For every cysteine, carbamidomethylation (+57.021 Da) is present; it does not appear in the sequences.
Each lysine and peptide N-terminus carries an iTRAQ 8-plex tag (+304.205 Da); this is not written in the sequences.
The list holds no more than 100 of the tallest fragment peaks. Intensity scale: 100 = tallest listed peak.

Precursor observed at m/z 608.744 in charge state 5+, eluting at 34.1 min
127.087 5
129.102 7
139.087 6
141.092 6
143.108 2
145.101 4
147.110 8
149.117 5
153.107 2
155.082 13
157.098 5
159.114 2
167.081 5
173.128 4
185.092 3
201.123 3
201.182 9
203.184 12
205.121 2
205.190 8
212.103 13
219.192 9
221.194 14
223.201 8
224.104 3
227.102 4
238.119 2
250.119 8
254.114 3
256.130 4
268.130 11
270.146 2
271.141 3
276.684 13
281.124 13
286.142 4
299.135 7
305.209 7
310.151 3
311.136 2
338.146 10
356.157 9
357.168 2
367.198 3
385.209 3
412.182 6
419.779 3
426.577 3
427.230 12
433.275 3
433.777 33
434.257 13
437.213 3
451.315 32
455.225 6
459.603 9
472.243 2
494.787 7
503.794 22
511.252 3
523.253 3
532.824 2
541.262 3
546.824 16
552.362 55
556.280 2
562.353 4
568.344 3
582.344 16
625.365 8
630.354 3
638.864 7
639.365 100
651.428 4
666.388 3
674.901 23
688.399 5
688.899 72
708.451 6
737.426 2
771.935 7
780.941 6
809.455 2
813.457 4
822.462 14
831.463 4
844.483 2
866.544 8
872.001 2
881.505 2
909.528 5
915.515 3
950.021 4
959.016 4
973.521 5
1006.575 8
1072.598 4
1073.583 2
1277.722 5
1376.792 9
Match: EKPEANVPSTVSSVPGGSGVTK, 99%
PTMs: only the fixed ones; Elemental formula: C111[13C]21H223N34[15N]3O43; Monoisotopic mass: 3038.7016 Da; Bonds covered: 15 of 21; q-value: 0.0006; Source protein: p97Bcnt protein (p97bcnt, B6F238); Location: 520-541; Protein's organism: Capra hircus
Identified fragments:
451.315  y1
552.362  y2
276.684  y2++
651.428  y3
708.451  y4
909.528  y7
1006.575  y8
503.794  y8++
434.257  b1
866.544  b2
433.777  b2++
546.824  b4++
582.344  b5++
1277.722  b6
639.365  b6++
1376.792  b7
688.899  b7++
737.426  b8++
780.941  b9++
831.463  b10++
494.787  y8-H2O++
630.354  b6-H2O++
771.935  b9-H2O++
822.462  b10-H2O++
872.001  b11-H2O++
915.515  b12-H2O++
959.016  b13-H2O++
127.087  int PG-CO
129.102  int GV-CO
155.082  int PG
157.098  int GV
167.081  int PS-H2O
173.128  int TV-CO
185.092  int PS
201.123  int TV
212.103  int PGG
227.102  int PE
299.135  int PGGS
412.182  int PEAN
455.225  int PGGSGV
305.209  intact tag

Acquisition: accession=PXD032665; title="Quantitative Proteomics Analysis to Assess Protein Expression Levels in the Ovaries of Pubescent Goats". Sample: Capra hircus. Sample details: strain: Anhui white goat; material: ovary; itraq mix: prepubertal and pubertal ovaries. enzyme=trypsin. The mass spectrometer used for acquisition was Q Exactive HF.